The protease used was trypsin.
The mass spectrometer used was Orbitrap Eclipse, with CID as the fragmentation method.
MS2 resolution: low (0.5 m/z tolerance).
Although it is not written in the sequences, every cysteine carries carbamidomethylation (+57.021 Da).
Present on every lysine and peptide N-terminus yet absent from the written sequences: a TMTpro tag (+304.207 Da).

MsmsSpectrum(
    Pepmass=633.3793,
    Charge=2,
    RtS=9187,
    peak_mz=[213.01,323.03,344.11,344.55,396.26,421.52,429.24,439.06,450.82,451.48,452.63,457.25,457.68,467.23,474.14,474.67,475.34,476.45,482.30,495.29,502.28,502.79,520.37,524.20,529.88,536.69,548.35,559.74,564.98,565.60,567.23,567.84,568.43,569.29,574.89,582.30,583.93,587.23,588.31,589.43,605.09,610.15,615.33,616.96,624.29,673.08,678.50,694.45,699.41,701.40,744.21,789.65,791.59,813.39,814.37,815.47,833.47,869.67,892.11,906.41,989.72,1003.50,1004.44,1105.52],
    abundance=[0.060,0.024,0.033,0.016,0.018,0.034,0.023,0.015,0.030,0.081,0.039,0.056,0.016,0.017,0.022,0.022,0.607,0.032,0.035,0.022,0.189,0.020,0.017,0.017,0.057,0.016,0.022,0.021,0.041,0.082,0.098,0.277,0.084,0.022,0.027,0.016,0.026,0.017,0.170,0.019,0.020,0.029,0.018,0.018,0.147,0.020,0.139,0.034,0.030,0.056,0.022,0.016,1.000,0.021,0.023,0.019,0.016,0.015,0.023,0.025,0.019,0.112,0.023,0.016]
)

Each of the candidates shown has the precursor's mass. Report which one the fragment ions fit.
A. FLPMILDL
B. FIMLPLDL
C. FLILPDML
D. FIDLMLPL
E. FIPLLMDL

Candidate C. b and y ions with a match: 5 for A, 6 for B, 9 for C, 4 for D and 4 for E.

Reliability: firm
Marked peaks:
m/z 457.25: y4-H2O+
m/z 475.34: y4+
m/z 476.45: y4+ isotope
m/z 565.60: b2+
m/z 588.31: y5+
m/z 589.43: y5+ isotope
m/z 624.29: parent-H2O++
m/z 678.50: b3+
m/z 701.40: y6+
m/z 791.59: b4+
m/z 814.37: y7+
m/z 1003.50: b6+
m/z 1004.44: b6+ isotope